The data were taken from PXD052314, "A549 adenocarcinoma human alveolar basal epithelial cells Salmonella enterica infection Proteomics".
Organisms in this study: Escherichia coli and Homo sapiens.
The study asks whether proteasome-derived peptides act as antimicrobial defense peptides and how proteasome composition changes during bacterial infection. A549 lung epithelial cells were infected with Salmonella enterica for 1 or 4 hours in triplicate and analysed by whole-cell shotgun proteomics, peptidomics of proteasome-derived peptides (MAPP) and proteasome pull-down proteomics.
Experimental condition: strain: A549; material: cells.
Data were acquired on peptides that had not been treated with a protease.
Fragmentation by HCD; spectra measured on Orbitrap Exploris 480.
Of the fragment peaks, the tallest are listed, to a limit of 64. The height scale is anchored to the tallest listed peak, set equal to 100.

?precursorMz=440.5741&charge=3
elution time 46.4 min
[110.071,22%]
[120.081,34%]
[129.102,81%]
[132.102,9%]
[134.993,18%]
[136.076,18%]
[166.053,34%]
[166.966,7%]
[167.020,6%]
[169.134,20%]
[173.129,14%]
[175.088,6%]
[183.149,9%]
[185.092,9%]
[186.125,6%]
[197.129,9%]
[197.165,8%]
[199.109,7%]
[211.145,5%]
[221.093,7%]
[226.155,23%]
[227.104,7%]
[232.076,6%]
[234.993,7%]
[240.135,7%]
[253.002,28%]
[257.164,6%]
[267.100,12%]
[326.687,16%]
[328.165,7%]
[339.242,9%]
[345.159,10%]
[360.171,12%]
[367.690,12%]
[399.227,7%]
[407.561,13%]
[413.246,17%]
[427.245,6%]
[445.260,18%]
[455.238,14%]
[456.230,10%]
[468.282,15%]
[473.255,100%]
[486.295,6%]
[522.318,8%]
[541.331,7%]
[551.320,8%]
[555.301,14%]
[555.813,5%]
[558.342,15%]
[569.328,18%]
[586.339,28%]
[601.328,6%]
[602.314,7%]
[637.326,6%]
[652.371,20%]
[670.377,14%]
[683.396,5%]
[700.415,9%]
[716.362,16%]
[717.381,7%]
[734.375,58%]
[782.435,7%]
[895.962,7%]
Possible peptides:
1. KGACLLPKIETM[Oxidation], firm
Mods: oxidation on M12; Formula: C57H102N14O17S2; Calculated monoisotopic mass: 1318.6989 Da; Error: +1.2 ppm; Intensity explained: 48%; Protein match: Albumin (ALB, P02769); Organism: Bos taurus; Neutral mass: 1318.700 Da
Explained peaks:
b3-18(2+)	120.081
y1	166.053
b2	186.125
GAC internal	232.076
b3-17	240.135
b3	257.164
y2	267.100
LPK internal	339.242
GACL internal	345.159
b4	360.171
y6(2+)	367.690
a5	445.260
b5-18	455.238
b5-17	456.230
PKIE internal	468.282
b5	473.255
a6	558.342
b11-17(2+)	569.328
b6	586.339
y5	637.326
y6-64	670.377
b7	683.396
y6-18	716.362
y6	734.375